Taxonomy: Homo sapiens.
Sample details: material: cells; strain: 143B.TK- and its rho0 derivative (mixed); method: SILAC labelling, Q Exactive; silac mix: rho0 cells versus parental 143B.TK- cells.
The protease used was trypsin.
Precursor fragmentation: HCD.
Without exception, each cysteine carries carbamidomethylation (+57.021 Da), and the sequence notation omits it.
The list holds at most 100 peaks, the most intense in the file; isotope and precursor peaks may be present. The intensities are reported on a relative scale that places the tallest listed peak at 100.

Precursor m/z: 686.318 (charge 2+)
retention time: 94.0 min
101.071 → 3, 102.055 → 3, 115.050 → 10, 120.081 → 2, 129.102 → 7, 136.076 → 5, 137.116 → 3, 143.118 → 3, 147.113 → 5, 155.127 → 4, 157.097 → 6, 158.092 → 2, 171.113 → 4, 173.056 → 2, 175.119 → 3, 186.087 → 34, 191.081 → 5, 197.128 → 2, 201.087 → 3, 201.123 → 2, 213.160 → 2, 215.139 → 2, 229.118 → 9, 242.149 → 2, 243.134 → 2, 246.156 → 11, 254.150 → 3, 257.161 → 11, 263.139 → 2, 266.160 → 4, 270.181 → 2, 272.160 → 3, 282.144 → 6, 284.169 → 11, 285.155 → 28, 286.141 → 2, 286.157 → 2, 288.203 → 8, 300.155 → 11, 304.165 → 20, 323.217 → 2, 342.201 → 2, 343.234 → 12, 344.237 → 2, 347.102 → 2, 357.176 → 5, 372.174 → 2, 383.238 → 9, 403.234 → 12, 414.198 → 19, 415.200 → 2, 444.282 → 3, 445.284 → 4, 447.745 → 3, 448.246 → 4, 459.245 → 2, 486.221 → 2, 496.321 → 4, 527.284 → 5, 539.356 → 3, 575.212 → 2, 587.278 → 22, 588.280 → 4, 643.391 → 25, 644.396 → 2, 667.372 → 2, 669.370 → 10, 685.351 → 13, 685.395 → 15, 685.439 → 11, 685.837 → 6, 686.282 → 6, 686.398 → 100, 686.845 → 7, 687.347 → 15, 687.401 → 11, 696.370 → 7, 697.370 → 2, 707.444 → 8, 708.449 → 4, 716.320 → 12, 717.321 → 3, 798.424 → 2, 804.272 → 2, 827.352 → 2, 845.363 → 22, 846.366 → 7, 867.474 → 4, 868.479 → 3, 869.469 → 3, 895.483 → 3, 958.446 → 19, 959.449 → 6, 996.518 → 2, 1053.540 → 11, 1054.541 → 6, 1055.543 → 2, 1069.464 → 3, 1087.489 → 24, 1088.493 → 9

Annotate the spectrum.
175.119 y1+ +R, 246.156 y2+ +A, 587.278 y5+ +PED, 716.320 y6+ +E, 845.363 y7+ +E, 958.446 y8+ +L, 1087.489 y9+ +E, 115.050 b1+ +(+43.01)-A, 186.087 b2+ +A, 285.155 b3+ +V, 414.198 b4+ +E, 527.284 b5+ +L, 827.352 y7-H2O+, 158.092 a2+, 257.161 a3+, 143.118 internal AV-CO, 171.113 internal AV, 201.123 internal VE-CO, 215.139 internal EL-CO, 229.118 internal VE, 243.134 internal EL, 282.144 internal AVE-H2O, 300.155 internal AVE, 342.201 internal VEL, 372.174 internal ELE, 102.055 imm. E, 286.157 b3+ isotope, 415.200 b4+ isotope, 588.280 y5+ isotope, 717.321 y6+ isotope, 846.366 y7+ isotope, 959.449 y8+ isotope, 1088.493 y9+ isotope

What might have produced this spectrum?
(+43.01)-AAVELEEPEDAR - 0.90